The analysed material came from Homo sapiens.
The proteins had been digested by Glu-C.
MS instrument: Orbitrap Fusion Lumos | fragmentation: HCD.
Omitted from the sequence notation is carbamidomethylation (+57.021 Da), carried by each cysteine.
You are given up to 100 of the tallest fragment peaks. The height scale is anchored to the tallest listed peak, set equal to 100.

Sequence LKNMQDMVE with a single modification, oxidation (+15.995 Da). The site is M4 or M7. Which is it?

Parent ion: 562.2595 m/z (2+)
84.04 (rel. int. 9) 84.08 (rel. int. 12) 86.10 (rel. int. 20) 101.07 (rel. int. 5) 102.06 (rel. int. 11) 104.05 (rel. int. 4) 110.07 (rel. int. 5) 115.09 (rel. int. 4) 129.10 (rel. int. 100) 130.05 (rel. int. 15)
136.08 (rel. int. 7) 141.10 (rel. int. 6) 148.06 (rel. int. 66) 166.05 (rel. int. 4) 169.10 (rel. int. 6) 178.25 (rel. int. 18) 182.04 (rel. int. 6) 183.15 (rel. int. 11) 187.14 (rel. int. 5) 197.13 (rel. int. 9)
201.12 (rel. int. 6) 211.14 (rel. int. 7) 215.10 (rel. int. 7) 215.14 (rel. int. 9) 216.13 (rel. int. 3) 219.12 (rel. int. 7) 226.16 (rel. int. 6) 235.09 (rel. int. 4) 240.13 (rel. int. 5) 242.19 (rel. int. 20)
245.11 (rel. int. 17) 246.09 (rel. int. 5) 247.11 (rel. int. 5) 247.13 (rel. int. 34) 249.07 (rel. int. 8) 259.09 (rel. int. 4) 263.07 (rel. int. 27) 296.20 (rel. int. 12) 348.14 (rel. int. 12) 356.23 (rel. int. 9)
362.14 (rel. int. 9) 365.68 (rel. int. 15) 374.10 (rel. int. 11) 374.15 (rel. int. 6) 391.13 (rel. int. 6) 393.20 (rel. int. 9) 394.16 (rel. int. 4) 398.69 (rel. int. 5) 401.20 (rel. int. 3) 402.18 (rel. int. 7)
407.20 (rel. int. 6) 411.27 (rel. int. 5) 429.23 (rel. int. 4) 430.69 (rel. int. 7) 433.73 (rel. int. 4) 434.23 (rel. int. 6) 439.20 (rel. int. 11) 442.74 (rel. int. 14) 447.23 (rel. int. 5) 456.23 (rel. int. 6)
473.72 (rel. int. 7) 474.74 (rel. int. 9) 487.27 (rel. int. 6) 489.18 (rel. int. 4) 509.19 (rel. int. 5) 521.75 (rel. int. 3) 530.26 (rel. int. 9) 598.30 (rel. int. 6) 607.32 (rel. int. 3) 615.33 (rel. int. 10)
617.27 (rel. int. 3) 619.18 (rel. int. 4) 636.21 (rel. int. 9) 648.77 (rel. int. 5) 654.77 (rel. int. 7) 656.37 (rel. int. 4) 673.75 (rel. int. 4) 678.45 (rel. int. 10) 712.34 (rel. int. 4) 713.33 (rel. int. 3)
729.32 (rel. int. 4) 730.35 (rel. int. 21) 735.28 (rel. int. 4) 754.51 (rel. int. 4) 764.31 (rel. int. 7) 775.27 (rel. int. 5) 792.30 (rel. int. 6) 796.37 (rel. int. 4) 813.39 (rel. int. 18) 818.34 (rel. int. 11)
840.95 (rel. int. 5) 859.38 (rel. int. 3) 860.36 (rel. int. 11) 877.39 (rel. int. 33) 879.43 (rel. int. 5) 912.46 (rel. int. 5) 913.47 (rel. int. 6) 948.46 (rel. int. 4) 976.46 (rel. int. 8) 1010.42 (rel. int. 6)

The location is M7: LKNMQDM[Oxidation]VE. The observation of b6^2 at 365.68, b5 at 615.33 and b6 at 730.35 is consistent with M7 and inconsistent with M4.

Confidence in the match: secure
Peak annotations:
imm(E-H2O): 84.04
imm(K-NH3): 84.08
imm(L/I): 86.10
imm(Q): 101.07
imm(E): 102.06
imm(M): 104.05
y1-H2O: 130.05
y1: 148.06
b2: 242.19
y2: 247.13
b3: 356.23
int. DM[Oxidation]V: 362.14
b6^2: 365.68
int. NMQ: 374.15
int. QDM[Oxidation]: 391.13
y3: 394.16
b7-NH3^2: 430.69
b7^2: 439.20
b4: 487.27
int. NMQD: 489.18
y4: 509.19
precursor-CH4SO^2: 530.26
b5-NH3: 598.30
b5: 615.33
b6-H2O: 712.34
b6-NH3: 713.33
b6: 730.35
b7-CH4SO: 813.39
y7-CH4SO: 818.34
b7-H2O: 859.38
b7-NH3: 860.36
b7: 877.39
b8-CH4SO: 912.46
a8: 948.46
b8: 976.46
y8: 1010.42